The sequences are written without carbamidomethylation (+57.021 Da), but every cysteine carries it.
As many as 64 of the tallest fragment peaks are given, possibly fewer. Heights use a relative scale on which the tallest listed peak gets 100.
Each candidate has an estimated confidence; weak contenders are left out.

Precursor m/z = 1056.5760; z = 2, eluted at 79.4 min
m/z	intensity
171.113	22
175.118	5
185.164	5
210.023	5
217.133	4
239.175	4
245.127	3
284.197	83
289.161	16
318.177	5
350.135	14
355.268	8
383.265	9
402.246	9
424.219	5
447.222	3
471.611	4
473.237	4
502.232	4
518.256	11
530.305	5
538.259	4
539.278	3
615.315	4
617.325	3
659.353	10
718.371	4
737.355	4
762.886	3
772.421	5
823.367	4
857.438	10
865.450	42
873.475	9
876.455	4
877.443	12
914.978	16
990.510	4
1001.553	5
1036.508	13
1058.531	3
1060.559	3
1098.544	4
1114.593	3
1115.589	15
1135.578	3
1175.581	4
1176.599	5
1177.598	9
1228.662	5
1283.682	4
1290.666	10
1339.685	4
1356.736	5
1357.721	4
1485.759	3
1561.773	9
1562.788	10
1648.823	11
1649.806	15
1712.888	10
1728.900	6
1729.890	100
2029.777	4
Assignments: y1+ = 175.118, y2+ = 289.161, y3+ = 402.246, y4+ = 530.305, y5+ = 659.353, y6+ = 772.421, y7+ = 873.475, y8+ = 1001.553, y9+ = 1115.589, y10+ = 1228.662, y11+ = 1356.736, y12+ = 1485.759, y14+ = 1729.890, y14++ = 865.450, y15++ = 914.978, b2+ = 171.113, b3+ = 284.197, b4+ = 383.265, y9-NH3+ = 1098.544, y11-NH3+ = 1339.685, y14-NH3+ = 1712.888, a4+ = 355.268, int. PF-CO = 217.133, int. PF = 245.127, int. VPFE = 473.237, int. PFEQ = 502.232, int. PFEQL = 615.315
Proposed sequence: AVIVPFEQLNQTLQ[+0.9840]QINR, 98%
Modifications: deamidation on Q14
Molecular formula: C94H154N26O29
Error: -0.0 ppm
Cleavages seen: 15 of 17
From protein: Phycobilisome 32.1 kDa linker polypeptide, phycocyanin-associated, rod 1 (cpcC1, P73203)
Position in protein: 260-277
Taxon: Synechocystis sp.
Neutral mass: 2111.137 Da

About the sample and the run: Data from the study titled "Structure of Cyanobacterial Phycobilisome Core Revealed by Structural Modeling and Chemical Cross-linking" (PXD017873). Sample: Synechocystis sp. PCC 6803 substr. GT-S. The study aims to model the structure of the cyanobacterial phycobilisome core and its coupling to the photosystems. Isolated phycobilisome core preparations were cross-linked with an isotope-coded cross-linker, and the cross-links were identified by mass spectrometry. The cross-link restraints were combined with homology modeling. Protease used: trypsin. Acquisition instrument: Q Exactive HF.